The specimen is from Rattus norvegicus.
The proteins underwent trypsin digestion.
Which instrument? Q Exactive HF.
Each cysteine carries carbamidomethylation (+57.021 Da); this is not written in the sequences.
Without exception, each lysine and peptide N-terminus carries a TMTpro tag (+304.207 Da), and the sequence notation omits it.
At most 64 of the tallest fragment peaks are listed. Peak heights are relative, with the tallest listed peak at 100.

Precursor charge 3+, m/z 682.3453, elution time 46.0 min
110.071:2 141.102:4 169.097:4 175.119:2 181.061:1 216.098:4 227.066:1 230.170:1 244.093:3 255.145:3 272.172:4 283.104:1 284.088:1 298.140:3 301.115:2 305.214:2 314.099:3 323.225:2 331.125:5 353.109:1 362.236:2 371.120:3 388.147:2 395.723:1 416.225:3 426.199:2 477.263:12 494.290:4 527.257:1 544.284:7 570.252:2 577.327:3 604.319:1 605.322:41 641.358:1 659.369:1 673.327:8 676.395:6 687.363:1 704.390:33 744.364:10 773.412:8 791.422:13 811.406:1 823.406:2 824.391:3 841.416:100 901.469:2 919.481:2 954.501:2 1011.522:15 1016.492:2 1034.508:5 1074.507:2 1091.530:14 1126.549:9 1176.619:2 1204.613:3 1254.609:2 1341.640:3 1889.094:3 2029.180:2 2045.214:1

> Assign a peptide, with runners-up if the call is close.
GDQVSQN(deam)GLPAEQGSPR, firm

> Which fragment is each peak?
  141.10 internal PA-CO
  169.10 internal PA
  175.12 y1
  216.10 internal SQ
  244.09 internal DQ
  255.15 y2-NH3
  272.17 y2
  298.14 internal PAE
  301.12 internal QN(deam)G
  305.21 tag ion
  331.13 internal SQN(deam)
  362.24 b1
  388.15 internal SQN(deam)G
  416.23 y4
  426.20 internal PAEQ
  477.26 b2
  527.26 y5-NH3
  544.28 y5
  570.25 internal PAEQGS
  577.33 a3
  605.32 b3
  673.33 y6
  676.40 a4
  687.36 b4-NH3
  704.39 b4
  744.36 y7
  773.41 b5-H2O
  791.42 b5
  823.41 y8-H2O
  824.39 y8-NH3
  841.42 y8
  901.47 b6-H2O
  919.48 b6
  954.50 y9
  1011.52 y10
  1016.49 b7-H2O
  1034.51 b7
  1074.51 b8-NH3
  1091.53 b8
  1126.55 y11
  1176.62 a9
  1204.61 b9
  1254.61 y12
  1341.64 y13